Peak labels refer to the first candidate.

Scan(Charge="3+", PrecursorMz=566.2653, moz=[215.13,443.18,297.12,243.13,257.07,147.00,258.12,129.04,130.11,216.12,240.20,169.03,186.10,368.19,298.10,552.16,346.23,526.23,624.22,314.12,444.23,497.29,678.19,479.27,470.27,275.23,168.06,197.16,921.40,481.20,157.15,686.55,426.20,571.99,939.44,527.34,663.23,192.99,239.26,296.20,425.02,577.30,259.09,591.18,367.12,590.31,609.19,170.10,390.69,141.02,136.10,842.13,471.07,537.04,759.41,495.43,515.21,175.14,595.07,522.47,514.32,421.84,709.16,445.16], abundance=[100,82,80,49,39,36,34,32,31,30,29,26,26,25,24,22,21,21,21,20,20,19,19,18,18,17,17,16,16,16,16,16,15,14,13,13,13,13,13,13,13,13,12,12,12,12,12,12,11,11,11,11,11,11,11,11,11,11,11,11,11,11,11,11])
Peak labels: 147.00 [y1], 481.20 [y8++], 590.31 [y10++], 443.18 [y11+++], 243.13 [b2], 314.12 [b3], 186.10 [b4++], 426.20 [b8++], 129.04 [y1-H2O], 296.20 [b3-H2O], 297.12 [b3-NH3], 215.13 [a2]
Peptide call: NKAGFFADIS(+79.97)KM(+15.99)GSK 0.55; alternatively TRANEQLT(+79.97)DELAQK 0.05
Observed mass: 1695.774 Da

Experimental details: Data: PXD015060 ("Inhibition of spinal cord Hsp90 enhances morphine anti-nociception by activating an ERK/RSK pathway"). The sample derives from Mus musculus. Recorded for this sample: material: spinal cord lysate; extract: SDS-PAGE gel slice, in-gel trypsin digest. Run on Orbitrap Fusion Lumos. The fragment scans are low resolution (about ±0.5 m/z).